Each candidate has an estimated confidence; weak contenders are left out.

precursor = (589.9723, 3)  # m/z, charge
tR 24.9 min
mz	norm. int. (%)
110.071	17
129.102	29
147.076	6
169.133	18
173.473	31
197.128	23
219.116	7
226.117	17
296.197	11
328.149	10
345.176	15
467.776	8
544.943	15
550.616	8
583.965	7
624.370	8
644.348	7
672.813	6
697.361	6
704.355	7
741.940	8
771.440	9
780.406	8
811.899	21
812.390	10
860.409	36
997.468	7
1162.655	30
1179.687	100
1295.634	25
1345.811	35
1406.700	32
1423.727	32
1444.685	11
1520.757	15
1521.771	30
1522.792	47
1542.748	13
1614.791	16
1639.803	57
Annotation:
110.071 Imm-H
296.197 int. PVV
328.149 y(3)-NH3
345.176 y(3)
583.965 precursor-H2O^3
624.370 b(6)
672.813 y(12)^2
771.440 b(7)
811.899 y(15)-NH3^2
860.409 y(8)
997.468 y(9)
1406.700 b(13)-NH3
1423.727 b(13)
1542.748 y(14)
1639.803 y(15)
Shortlist:
1) KPVVAEFHGTKDNPQT, almost certain, 99%
Modified residues: none
Elemental formula: C78H122N22O25
Theoretical neutral mass: 1766.8951 Da
Precursor error: -0.0 ppm
Backbone bonds with an ion: 7 of 15
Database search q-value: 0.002
Protein: Serotransferrin (TF, Q29443)
Residues: 96-111
Observed mass: 1766.895 Da
Residues the ladder does not order: A5-E6, G9-N13, P14-T16

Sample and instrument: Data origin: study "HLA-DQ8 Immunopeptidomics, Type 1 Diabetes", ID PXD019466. The sample originates from Homo sapiens. Peptides presented by HLA-DQ8 were immunopurified from one EBV-transformed B lymphoblastoid cell line to identify linear, spliced and modified peptides. The design is a single sample split into HPLC fractions, with no comparison between conditions. Recorded for this sample: material: B lymphoblastoid cells (EBV-transformed), HLA-DQ8 immunopurified peptides; extract: anti-HLA-DQ immunoaffinity, acid elution. The workflow contained no protease digestion step. Spectrometer: Orbitrap Fusion.